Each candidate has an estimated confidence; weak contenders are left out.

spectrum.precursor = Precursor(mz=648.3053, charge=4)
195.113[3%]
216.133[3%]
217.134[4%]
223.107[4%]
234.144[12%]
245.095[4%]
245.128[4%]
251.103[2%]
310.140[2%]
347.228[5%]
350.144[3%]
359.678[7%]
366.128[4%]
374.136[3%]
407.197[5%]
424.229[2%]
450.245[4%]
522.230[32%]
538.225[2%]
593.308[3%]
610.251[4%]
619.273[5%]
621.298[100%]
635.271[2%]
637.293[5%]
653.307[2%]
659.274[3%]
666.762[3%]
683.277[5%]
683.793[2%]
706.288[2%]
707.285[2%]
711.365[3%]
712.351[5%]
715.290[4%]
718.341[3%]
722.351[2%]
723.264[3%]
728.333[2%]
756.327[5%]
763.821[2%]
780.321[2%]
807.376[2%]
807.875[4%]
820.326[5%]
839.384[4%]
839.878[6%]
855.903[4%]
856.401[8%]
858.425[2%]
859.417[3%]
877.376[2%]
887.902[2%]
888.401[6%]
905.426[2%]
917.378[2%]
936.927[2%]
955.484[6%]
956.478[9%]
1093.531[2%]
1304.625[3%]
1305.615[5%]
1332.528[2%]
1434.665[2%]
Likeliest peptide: RSYDVPPPPM[Oxidation]EPDHPFYSN[Deamidated]ISK
Probability: 90%
PTMs: oxidation on M10 and deamidation on N19
Intensity explained: 71%
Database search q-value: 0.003
Precursor neutral mass: 2589.192 Da
Residues the ladder does not order: R1-Y3, P9-M10, P12-D13, Y17-N19, S21-K22
Peak identities: {"y2": 234.144, "y3": 347.228, "y6": 712.351, "y7": 859.417, "y8": 956.478, "y9": 1093.531, "y11": 1305.615, "y11++": 653.307, "y12": 1434.665, "y14++": 839.878, "y15++": 888.401, "y16++": 936.927, "b3": 407.197, "b4": 522.230, "b5": 621.298, "b6": 718.341, "b6++": 359.678, "y2-H2O": 216.133, "y14-CH4SO++": 807.875, "y15-CH4SO++": 856.401, "internal-PP": 195.113, "internal-PF-CO": 217.134, "internal-SY-CO": 223.107, "internal-PM[Oxidation]": 245.095, "internal-PF": 245.128, "internal-SY": 251.103, "internal-PDH": 350.144, "internal-SYD": 366.128, "internal-PM[Oxidation]E": 374.136, "internal-PFYSN[Deamidated]": 610.251}

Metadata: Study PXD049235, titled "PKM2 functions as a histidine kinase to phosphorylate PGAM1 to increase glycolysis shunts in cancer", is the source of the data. The sample is from Homo sapiens. The study asks how PGAM1 activity is upregulated in tumour cells and shows that PKM2 acts as a histidine kinase that phosphorylates PGAM1 at H11, which requires prior Src-mediated Y119 phosphorylation. Experimental condition: strain: A549; material: cells; extract: PGAM1 immunoprecipitate, in-gel digest. Protease for the digest: trypsin. Instrument: Q Exactive HF (fragmentation by HCD).